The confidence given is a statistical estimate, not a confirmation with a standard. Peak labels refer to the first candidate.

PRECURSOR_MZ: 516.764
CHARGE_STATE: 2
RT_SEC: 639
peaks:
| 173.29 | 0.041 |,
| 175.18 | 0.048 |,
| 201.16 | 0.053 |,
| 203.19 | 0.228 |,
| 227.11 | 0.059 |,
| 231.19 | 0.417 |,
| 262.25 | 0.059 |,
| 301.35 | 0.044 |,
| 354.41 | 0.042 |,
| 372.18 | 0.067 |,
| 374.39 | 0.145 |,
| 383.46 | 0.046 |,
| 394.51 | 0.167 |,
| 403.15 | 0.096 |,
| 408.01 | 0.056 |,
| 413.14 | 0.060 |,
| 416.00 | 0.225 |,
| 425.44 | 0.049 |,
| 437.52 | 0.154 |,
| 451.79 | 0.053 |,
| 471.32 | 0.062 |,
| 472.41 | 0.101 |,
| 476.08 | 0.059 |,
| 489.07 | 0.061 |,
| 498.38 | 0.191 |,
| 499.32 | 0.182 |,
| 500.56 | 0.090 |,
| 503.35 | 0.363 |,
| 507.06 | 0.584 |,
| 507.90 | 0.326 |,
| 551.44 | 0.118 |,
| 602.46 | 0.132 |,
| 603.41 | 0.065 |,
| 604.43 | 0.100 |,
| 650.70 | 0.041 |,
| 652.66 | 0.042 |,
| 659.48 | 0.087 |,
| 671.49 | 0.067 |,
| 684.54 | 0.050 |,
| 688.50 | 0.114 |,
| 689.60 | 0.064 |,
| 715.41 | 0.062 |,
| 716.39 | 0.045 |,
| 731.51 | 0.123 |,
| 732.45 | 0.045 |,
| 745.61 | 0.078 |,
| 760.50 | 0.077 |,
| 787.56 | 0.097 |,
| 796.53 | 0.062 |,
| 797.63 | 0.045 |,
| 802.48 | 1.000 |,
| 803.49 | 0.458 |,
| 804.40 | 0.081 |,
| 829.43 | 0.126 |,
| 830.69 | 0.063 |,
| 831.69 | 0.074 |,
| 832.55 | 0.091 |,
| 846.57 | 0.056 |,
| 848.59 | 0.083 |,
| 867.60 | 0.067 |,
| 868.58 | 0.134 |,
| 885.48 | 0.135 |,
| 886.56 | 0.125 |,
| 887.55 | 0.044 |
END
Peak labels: 374.39 [y4]; 503.35 [y5 +E]; 602.46 [y6 +V]; 731.51 [y7 +E]; 802.48 [y8 +A]; 231.19 [b2 +TQ[Deamidated]]; 659.48 [b6]; 716.39 [b7 +G]; 829.43 [b8 +L]; 868.58 [b9-H2O]; 203.19 [a2]; 603.41 [y6 13C]; 732.45 [y7 13C]; 803.49 [y8 13C]
Possible sequences:
  TQ[Deamidated]AEVEGLGK | 98%
Theoretical neutral mass: 1031.5135 Da
Bond coverage: 7 of 9
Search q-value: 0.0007
Residues the ladder does not order: T1-Q2, G9-K10

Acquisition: Digestion was done with trypsin. MS/MS acquired on LTQ Orbitrap Elite. Fragment tolerance: 0.5 m/z.